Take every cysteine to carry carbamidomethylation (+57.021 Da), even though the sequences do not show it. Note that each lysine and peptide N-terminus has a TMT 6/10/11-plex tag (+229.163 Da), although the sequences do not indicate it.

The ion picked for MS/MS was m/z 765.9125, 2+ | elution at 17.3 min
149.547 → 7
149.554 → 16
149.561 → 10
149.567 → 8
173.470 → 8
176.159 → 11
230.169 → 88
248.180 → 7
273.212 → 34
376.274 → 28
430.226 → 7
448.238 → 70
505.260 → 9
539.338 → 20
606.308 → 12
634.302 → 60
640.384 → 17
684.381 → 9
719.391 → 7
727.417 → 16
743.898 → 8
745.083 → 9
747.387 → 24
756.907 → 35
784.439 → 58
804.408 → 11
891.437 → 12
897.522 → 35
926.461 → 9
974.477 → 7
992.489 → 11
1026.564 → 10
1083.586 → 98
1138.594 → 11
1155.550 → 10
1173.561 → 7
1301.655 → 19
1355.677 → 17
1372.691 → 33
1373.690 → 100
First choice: W(diox)GEIGSTYK
Estimated probability: 0.90
Modified residues: dioxidation on W1
Calculated monoisotopic mass: 1529.8132 Da
Error: -1.8 ppm
Backbone bonds with an ion: 8 of 8
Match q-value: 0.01
Taxon: Chaetomium thermophilum
Peak assignments: intact tag 230.169 | y1 376.274 | b1 448.238 | b2 505.260 | y2 539.338 | a3 606.308 | b3 634.302 | y3 640.384 | a4 719.391 | y4 727.417 | b4 747.387 | prec-H2O²⁺ 756.907 | y5 784.439 | b5 804.408 | b6 891.437 | y6 897.522 | b7-H2O 974.477 | b7 992.489 | y7 1026.564 | y8 1083.586 | b8 1155.550

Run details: Sampled organism(s): Thermochaetoides thermophila. Recorded for this sample: strain: CGMCC 3.17990; material: mycelium; medium: CCM medium; time: 3 days growth; temperature: 30, 50 and 55 °C mixed in one TMT set; fraction: 5. The digesting enzyme was trypsin. Acquired on Q Exactive Plus with HCD.